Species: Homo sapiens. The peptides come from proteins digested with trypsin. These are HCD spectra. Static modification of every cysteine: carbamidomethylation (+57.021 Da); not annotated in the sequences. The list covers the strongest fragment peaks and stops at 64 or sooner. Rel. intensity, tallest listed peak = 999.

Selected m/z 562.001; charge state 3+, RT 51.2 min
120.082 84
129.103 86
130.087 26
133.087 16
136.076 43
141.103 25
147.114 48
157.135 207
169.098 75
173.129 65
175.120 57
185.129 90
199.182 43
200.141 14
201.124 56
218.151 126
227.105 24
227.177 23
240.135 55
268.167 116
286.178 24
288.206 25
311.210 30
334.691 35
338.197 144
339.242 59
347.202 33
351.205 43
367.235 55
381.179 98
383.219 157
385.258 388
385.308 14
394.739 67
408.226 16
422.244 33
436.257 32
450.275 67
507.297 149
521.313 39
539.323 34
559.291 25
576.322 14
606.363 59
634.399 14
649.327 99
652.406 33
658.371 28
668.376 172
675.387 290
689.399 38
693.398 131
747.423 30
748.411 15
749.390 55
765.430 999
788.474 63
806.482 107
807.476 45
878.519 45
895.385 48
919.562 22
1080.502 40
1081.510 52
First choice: PAVPAAVSLLPPADPLR
Conf.: confident
Molecular formula: C78H130N20O21
Theoretical neutral mass: 1682.9719 Da
Share of listed intensity explained: 64%
Protein match: Zinc finger protein 703 (ZNF703, Q9H7S9)
Residues: 27-43
Order not shown by the fragments: P1-A2, P4-A5, P12-D14
Peak labels: {"141.103": "a2", "169.098": "b2", "173.129": "int SL-CO", "175.120": "y1", "199.182": "int LL-CO", "201.124": "int SL", "227.177": "int LL", "240.135": "int PAA", "268.167": "b3", "288.206": "y2", "334.691": "y6²⁺", "381.179": "int PPAD", "383.219": "y7²⁺", "385.258": "y3", "436.257": "b5", "507.297": "b6", "539.323": "int PAAVSL", "606.363": "b7", "668.376": "y6", "675.387": "b8-H2O", "693.398": "b8", "747.423": "y7-H2O", "748.411": "y7-NH3", "765.430": "y7", "788.474": "b9-H2O", "806.482": "b9", "878.519": "y8", "919.562": "b10"}